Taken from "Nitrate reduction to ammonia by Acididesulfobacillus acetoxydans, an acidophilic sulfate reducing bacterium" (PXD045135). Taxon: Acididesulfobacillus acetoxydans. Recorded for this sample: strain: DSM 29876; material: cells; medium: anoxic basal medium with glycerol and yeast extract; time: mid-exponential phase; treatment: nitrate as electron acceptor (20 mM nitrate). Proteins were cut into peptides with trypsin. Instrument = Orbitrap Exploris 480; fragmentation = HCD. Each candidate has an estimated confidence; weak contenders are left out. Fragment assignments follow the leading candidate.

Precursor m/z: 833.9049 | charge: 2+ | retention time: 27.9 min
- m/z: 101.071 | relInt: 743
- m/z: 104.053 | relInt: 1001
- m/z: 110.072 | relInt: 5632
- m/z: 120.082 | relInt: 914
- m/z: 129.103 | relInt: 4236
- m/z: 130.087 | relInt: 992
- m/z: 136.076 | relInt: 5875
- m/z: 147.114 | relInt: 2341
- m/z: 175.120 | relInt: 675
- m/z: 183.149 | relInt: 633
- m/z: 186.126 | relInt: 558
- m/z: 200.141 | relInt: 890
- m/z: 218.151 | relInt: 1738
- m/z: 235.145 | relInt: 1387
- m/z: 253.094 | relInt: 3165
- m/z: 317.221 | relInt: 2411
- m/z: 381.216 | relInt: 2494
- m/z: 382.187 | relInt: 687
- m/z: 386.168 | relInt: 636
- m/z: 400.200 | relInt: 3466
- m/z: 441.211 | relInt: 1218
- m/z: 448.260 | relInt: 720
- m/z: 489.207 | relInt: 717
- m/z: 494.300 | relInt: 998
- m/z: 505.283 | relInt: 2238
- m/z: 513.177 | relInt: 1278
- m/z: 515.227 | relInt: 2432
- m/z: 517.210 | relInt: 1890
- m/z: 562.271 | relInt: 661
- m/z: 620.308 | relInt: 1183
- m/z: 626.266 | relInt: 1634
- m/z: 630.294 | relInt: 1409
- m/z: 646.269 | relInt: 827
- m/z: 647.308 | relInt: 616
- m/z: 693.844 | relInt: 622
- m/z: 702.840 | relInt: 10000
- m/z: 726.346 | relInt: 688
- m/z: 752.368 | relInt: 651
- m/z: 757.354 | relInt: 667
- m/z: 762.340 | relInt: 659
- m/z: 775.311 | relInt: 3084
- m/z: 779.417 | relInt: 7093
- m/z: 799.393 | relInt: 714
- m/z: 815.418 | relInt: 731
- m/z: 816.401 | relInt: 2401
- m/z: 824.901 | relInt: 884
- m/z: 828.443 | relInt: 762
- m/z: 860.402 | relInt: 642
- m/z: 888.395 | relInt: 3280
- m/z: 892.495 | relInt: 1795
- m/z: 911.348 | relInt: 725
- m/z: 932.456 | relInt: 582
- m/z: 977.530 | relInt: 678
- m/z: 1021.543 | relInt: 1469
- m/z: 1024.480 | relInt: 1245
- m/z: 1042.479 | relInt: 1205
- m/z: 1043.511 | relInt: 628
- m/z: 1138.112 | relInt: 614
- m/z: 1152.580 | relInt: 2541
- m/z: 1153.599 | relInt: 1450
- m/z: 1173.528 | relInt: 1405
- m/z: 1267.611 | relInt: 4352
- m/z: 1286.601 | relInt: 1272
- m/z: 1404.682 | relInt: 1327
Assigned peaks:
* 104.053 = immonium M
* 110.072 = immonium H
* 129.103 = y1-H2O
* 130.087 = y1-NH3
* 136.076 = immonium Y
* 147.114 = y1
* 200.141 = y2-H2O
* 218.151 = y2
* 235.145 = a2
* 253.094 = HD internal
* 381.216 = y3
* 382.187 = b3-H2O
* 400.200 = b3
* 489.207 = DMEL internal
* 494.300 = y4
* 513.177 = HDME internal
* 515.227 = b4
* 562.271 = PGMLY internal
* 646.269 = b5
* 702.840 = y12²⁺
* 752.368 = y13²⁺
* 775.311 = b6
* 779.417 = y7
* 824.901 = prec-H2O²⁺
* 860.402 = a7
* 888.395 = b7
* 892.495 = y8
* 1021.543 = y9
* 1042.479 = b9
* 1152.580 = y10
* 1267.611 = y11
* 1286.601 = b11
* 1404.682 = y12
Call: YVHDMELPGMLYAK (prob. 0.99)
Mods: none | Chemical formula: C76H115N17O21S2 | Calculated monoisotopic mass: 1665.7895 Da | Bonds covered: 12 of 13 | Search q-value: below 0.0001 | Source protein: 4-hydroxybenzoyl-CoA reductase subunit alpha (DEACI_1597, A0A8S0WN18) | Location: 40-53 | Residues the ladder does not order: P8-G9